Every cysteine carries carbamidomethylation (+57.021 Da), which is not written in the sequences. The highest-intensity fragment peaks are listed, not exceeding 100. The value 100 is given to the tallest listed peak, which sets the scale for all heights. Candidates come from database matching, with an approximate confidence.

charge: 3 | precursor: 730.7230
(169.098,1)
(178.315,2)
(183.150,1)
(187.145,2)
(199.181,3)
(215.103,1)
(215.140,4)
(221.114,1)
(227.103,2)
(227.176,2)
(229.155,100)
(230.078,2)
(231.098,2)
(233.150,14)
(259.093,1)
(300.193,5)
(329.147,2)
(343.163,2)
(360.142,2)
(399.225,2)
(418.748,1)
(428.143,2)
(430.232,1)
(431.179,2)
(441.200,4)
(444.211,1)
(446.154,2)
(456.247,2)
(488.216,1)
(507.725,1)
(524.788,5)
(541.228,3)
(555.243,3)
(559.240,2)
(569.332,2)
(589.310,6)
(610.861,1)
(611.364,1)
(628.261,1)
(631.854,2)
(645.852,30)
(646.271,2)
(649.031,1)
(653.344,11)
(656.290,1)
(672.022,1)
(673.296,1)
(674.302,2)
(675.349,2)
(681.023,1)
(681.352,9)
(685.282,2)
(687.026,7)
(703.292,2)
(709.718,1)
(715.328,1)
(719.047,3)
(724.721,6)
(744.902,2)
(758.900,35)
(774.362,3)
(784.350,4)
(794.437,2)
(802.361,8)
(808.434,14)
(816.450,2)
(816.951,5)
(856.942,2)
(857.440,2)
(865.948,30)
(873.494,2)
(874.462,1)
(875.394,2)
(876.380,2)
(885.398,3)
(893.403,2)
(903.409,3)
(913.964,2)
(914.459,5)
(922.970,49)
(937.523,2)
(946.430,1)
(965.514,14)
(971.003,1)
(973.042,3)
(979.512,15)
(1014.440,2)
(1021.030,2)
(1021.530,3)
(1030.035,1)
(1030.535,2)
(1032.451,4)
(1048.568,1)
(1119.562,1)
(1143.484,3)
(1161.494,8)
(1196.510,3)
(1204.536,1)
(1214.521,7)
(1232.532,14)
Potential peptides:
1. RLNRAPQPDELPEVDNLTL | 0.99
Mass error: +1.4 ppm; Source protein: Monocyte differentiation antigen CD14 (CD14, P08571); Species: Homo sapiens; Observed mass: 2189.147 Da; Peptide ends: one end was not made by the enzyme
Explained peaks: 922.970: b16++ | 758.900: b13++ | 645.852: b11++ | 865.948: b15++ | 979.512: b17++ | 233.150: y2 | 808.434: b14++ | 589.310: b10++ | 724.721: precursor-H2O+++ | 524.788: b9++ | 914.459: b16-NH3++ | 215.140: y2-H2O | 441.200: int. PEVD | 1021.530: b18-NH3++ | 555.243: int. PEVDN | 230.078: int. DN | 857.440: b15-NH3++ | 1021.030: b18-H2O++ | 913.964: b16-H2O++ | 329.147: int. VDN | 1030.535: b18++ 13C | 227.103: int. PE | 856.942: b15-H2O++ | 343.163: int. DNL | 444.211: int. DNLT | 215.103: int. VD | 971.003: b17-NH3++ | 1048.568: b9 | 169.098: int. AP | 1030.035: b18++ | 418.748: b7++

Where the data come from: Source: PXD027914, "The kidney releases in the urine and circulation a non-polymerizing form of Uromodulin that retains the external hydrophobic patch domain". The sample was taken from Homo sapiens. Digestion of the proteins employed chymotrypsin. Peptides were fragmented with HCD.